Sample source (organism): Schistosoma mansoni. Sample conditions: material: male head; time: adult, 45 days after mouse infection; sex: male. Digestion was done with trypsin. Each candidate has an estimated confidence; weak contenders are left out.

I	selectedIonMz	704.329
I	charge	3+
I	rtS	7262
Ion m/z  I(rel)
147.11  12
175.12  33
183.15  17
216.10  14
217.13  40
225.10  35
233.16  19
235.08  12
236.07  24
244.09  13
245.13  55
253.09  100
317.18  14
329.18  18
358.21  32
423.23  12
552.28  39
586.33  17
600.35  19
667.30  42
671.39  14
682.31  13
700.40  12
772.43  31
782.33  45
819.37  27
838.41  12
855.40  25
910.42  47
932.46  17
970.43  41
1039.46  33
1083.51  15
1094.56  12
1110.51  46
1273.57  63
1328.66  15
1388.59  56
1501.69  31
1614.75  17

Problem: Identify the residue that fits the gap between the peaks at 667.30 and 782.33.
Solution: The peaks are 115.03 apart, matching aspartate (D) with residue mass 115.03.

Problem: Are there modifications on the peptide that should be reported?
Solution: No, nothing to report.

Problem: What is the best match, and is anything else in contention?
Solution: DHPFLLDYAEKDDEFTR
Conf.: 99%
Close rivals: none close

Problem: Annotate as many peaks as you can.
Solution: 175.12 is y1, 217.13 is PF-CO internal, 225.10 is a2, 235.08 is b2-H2O, 245.13 is PF internal, 253.09 is b2, 329.18 is AEK internal, 358.21 is PFL internal, 423.23 is y3, 552.28 is y4, 586.33 is PFLLD internal, 667.30 is y5, 782.33 is y6, 838.41 is b7, 910.42 is y7, 1039.46 is y8, 1110.51 is y9, 1273.57 is y10, 1388.59 is y11, 1501.69 is y12, 1614.75 is y13

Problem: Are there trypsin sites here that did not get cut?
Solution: Total missed: 1 (after K11).

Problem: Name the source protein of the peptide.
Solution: Coatomer subunit epsilon (G4VG55), residues 271 to 287.